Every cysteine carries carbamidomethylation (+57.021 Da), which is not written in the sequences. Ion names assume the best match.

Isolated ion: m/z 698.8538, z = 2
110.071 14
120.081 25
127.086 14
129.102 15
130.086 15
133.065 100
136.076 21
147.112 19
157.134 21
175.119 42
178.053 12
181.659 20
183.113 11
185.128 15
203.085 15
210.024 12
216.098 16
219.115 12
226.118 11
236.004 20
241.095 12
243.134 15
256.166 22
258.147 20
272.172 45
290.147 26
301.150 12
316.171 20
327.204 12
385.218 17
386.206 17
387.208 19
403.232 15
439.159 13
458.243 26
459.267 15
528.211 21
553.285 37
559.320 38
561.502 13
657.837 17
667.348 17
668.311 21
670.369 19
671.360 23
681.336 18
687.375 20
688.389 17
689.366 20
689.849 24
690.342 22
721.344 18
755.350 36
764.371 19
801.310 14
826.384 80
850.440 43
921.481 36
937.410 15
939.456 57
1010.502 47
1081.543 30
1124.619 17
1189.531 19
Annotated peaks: 175.119 (y1) | 553.285 (y5) | 668.311 (y6) | 755.350 (y7) | 826.384 (y8) | 939.456 (y9) | 1010.502 (y10) | 1081.543 (y11) | 203.085 (b2) | 316.171 (b3) | 387.208 (b4) | 458.243 (b5) | 689.849 (parent-H2O²⁺) | 690.342 (parent-NH3²⁺) | 256.166 (int(ALA)) | 327.204 (int(ALAA)) | 110.071 (H immonium)
Proposed peptide: MALAALASDSPHGR, 0.99
Modified residues: none; Precursor mass error: +0.1 ppm; Intensity explained: 35%; Bond coverage: 9 of 13; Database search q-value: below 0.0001; Order taken from the database: M1-A2, S10-G13

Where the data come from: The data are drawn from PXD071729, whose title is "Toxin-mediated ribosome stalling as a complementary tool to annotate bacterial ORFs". The sample is from Mycobacterium tuberculosis H37Rv. Proteolysis: trypsin. These spectra were measured on Orbitrap Eclipse.